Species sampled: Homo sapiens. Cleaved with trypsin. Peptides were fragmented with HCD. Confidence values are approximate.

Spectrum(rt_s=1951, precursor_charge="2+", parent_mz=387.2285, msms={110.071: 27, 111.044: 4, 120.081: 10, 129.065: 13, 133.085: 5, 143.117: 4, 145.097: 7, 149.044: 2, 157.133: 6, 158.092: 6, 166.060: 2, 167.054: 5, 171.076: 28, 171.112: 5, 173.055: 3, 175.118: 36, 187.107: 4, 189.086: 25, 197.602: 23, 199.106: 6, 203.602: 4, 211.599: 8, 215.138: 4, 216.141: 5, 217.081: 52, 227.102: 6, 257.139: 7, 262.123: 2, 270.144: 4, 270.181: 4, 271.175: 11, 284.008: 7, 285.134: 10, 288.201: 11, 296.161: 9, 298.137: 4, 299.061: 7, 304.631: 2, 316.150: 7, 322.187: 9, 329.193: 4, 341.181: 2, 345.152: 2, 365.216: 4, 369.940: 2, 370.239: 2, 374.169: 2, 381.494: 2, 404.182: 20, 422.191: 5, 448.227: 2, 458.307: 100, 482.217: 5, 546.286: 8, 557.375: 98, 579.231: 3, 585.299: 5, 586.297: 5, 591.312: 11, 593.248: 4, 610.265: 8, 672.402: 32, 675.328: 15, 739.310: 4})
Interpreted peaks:
175.118 y1 +R
288.201 y2 +L
458.307 y4 +AV
557.375 y5 +V
672.402 y6 +D
217.081 b2 +TD
316.150 b3 +V
158.092 y1-NH3
271.175 y2-NH3
298.137 b3-H2O
189.086 a2
143.117 int. VA-CO
171.112 int. VA
270.181 int. VAV
Peptide call: TDVAVLR
Estimated probability: 0.98
Share of listed intensity explained: 54%; Source protein: Angiomotin-like protein 1 (AMOTL1, Q8IY63); Residues: 357-363; Residues the ladder does not order: A4-V5